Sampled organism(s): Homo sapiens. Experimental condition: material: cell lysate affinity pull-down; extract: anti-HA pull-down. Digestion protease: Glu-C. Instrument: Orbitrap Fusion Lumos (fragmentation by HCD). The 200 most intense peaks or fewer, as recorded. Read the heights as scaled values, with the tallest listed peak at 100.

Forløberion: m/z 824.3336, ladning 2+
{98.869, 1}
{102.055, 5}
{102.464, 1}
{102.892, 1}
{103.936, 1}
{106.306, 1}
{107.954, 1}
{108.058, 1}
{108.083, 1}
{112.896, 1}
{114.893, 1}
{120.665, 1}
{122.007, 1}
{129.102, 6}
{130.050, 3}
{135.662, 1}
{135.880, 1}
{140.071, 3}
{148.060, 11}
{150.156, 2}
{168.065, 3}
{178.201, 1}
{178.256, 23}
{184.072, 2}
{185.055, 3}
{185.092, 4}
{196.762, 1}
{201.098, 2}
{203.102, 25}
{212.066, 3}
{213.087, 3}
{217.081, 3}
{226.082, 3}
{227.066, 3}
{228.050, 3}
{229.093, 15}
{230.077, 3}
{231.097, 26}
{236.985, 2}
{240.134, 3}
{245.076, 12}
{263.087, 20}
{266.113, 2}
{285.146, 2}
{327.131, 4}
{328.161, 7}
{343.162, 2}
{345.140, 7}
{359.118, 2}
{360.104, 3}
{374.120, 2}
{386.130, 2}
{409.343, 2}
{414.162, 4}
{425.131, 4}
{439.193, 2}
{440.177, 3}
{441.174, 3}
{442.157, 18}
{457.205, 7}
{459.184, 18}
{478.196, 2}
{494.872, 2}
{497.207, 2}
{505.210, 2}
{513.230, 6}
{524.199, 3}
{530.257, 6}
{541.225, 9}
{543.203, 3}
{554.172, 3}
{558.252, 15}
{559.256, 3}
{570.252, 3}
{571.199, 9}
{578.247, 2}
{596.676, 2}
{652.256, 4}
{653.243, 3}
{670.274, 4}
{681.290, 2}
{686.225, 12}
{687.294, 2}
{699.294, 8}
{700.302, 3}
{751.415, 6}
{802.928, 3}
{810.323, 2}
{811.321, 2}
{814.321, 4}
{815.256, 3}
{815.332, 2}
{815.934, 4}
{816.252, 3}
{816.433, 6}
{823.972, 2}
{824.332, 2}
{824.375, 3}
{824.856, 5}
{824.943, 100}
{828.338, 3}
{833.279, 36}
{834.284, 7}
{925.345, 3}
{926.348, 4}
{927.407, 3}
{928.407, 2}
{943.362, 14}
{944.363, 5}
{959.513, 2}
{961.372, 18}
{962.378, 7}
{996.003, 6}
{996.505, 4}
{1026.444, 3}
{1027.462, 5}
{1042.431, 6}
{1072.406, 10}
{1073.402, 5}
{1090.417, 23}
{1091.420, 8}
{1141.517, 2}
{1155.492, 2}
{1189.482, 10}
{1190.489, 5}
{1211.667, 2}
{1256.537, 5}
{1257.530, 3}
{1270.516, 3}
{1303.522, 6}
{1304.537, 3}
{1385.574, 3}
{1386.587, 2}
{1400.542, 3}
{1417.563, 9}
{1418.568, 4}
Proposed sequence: TENNVEKPDNDEDE - 99%
Mods: none
Theoretical neutral mass: 1646.6544 Da
Explained intensity: 57%
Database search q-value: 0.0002
Source protein: ATP-dependent RNA helicase DDX18 (DDX18, Q9NVP1)
Observed mass: 1646.653 Da
Residues the ladder does not order: T1-E2, P8-D9
Assignments:
102.055	imm. E
130.050	y1-H2O+
148.060	y1+
201.098	int(NN-CO)
203.102	a2+
213.087	b2-H2O+
229.093	int(NN)
230.077	int(DN)
231.097	b2+
245.076	y2-H2O+
263.087	y2+
327.131	b3-H2O+
328.161	int(NNV)
343.162	int(NVE)
345.140	b3+
359.118	int(NDE)
360.104	int(DED)
374.120	y3-H2O+
441.174	b4-H2O+
442.157	b4-NH3+
457.205	int(ENNV)
459.184	b4+
530.257	a5+
541.225	b5-NH3+
558.252	b5+
559.256	b5+ isotope
571.199	int(PDNDE)
686.225	int(PDNDED)
687.294	b6+
816.252	y7-NH3+
824.332	parent++
833.279	y7+
834.284	y7+ isotope
943.362	y8-H2O+
944.363	y8-H2O+ isotope
961.372	y8+
962.378	y8+ isotope
1027.462	b9+
1072.406	y9-H2O+
1073.402	y9-H2O+ isotope
1090.417	y9+
1091.420	y9+ isotope
1141.517	b10+
1189.482	y10+
1190.489	y10+ isotope
1256.537	b11+
1257.530	b11+ isotope
1303.522	y11+
1304.537	y11+ isotope
1385.574	b12+
1386.587	b12+ isotope
1400.542	y12-NH3+
1417.563	y12+
1418.568	y12+ isotope